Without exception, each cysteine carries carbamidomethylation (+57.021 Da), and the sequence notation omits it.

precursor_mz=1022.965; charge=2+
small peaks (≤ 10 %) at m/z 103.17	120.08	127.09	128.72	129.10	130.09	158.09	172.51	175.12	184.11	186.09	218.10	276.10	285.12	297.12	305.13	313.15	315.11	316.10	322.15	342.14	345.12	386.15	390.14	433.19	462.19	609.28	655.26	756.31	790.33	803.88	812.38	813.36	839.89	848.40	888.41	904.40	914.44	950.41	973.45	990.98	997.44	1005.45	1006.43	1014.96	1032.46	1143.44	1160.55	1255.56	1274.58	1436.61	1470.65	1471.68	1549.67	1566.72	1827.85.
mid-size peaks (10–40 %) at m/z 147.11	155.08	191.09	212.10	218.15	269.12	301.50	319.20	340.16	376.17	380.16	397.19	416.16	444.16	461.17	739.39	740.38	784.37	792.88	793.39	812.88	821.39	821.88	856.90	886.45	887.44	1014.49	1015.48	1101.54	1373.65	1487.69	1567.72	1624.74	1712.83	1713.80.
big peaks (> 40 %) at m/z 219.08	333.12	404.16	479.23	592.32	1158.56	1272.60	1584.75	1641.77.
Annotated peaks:
y1: 147.11
y2: 218.15
y3: 319.20
y4: 479.23
y5: 592.32
y6: 739.39
y7: 886.45
y8: 1014.49
y9: 1101.54
y10: 1158.56
y11: 1272.60
y12: 1373.65
y13: 1487.69
y14: 1584.75
y14++: 792.88
y15: 1641.77
y15++: 821.39
y16: 1712.83
y16++: 856.90
b2: 219.08
b3: 333.12
b4: 404.16
b5: 461.17
b15: 1566.72
y1-H2O: 129.10
y1-NH3: 130.09
y11-NH3: 1255.56
y13-NH3: 1470.65
y14-NH3: 1567.72
y14-NH3++: 784.37
y15-NH3: 1624.74
y15-H2O++: 812.38
y15-NH3++: 812.88
y16-NH3++: 848.40
b2-CH4SO: 155.08
b3-CH4SO: 269.12
b3-H2O: 315.11
b3-NH3: 316.10
b4-CH4SO: 340.16
b4-H2O: 386.15
b5-CH4SO: 397.19
b5-NH3: 444.16
b7-NH3: 655.26
b8-NH3: 756.31
b14-NH3: 1436.61
b15-NH3: 1549.67
a2: 191.09
a3: 305.13
a4: 376.17
a5: 433.19
internal AN-CO: 158.09
internal PN-CO: 184.11
internal AN: 186.09
internal PN: 212.10
internal PNT: 313.15
immonium F: 120.08
Candidate: M[+15.9949]ANAGPNTNGSQFFICTAK
Posterior probability: 99%
Close rivals: none
PTMs: oxidation on M1; Elemental formula: C86H133N25O29S2; Calculated mass: 2043.9142 Da; Intensity explained: 81%; Specificity: one end was not made by the enzyme

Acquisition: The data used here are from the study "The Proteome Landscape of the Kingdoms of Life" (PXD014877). Sample details: organism: Gallus gallus; fraction: high-pH fraction 7. Proteins were cut into peptides with trypsin. Instrument: Q Exactive (fragmentation by HCD).